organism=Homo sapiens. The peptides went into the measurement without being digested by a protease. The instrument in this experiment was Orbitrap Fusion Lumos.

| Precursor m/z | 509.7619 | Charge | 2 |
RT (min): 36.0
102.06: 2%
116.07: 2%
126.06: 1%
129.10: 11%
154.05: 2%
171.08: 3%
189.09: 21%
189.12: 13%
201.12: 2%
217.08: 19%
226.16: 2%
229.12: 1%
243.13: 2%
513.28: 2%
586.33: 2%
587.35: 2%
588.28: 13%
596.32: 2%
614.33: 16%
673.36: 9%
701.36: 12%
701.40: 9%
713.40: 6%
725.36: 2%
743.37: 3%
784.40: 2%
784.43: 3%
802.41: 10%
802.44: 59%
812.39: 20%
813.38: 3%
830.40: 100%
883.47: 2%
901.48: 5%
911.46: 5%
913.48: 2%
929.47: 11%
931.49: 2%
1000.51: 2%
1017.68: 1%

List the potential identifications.
1. SETNRIEVA, 0.99

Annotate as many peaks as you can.
189.12 [y2], 587.35 [y5], 701.40 [y6], 802.44 [y7], 931.49 [y8], 217.08 [b2], 588.28 [b5], 701.36 [b6], 830.40 [b7], 929.47 [b8], 784.43 [y7-H2O], 913.48 [y8-H2O], 812.39 [b7-H2O], 911.46 [b8-H2O], 189.09 [a2], 673.36 [a6], 802.41 [a7], 901.48 [a8], 201.12 [internal EV-CO], 229.12 [internal EV], 243.13 [internal IE], 513.28 [internal NRIE], 102.06 [imm(E)]